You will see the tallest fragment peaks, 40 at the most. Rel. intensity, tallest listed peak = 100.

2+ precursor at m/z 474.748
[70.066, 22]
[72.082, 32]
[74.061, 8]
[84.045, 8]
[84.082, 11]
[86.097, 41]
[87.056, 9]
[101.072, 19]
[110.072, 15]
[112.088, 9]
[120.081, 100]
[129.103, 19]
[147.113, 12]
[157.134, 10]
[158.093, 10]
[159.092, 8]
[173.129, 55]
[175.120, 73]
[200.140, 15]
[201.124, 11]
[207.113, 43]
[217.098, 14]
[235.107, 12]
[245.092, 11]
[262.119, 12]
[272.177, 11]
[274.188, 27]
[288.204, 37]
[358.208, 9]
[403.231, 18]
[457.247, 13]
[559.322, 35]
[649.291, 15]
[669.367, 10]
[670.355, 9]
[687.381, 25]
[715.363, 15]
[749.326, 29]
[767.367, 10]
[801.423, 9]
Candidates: {"FNQGVEVR": "99%"}
Mods: none
Chemical formula: C41H65N13O13
Calculated monoisotopic mass: 947.4825 Da
Share of listed intensity explained: 49%
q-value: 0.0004
From protein: 3-phosphoshikimate 1-carboxyvinyltransferase (aroA1, A0ABY3Z0P3)
Residues: 201-208
Observed mass: 947.481 Da
Fragment annotation: 120.081 imm(F), 175.120 y1, 559.322 y5, 72.082 imm(V), 274.188 y2, 687.381 y6, 101.072 imm(Q), 403.231 y3, 262.119 b2, 245.092 b2-17, 669.367 y6-18, 158.093 y1-17, 801.423 y7, 670.355 y6-17, 87.056 imm(N), 112.088 imm(R-17), 84.045 imm(E-18)

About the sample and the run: Sample from Streptomyces rimosus subsp. rimosus. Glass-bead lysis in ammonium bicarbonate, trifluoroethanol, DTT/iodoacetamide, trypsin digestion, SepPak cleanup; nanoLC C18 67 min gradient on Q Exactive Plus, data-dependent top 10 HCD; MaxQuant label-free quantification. Experimental condition: material: cells. Proteins were cut into peptides with trypsin. Fragment m/z values are singly charged equivalents where a charge could be assigned, and as recorded otherwise.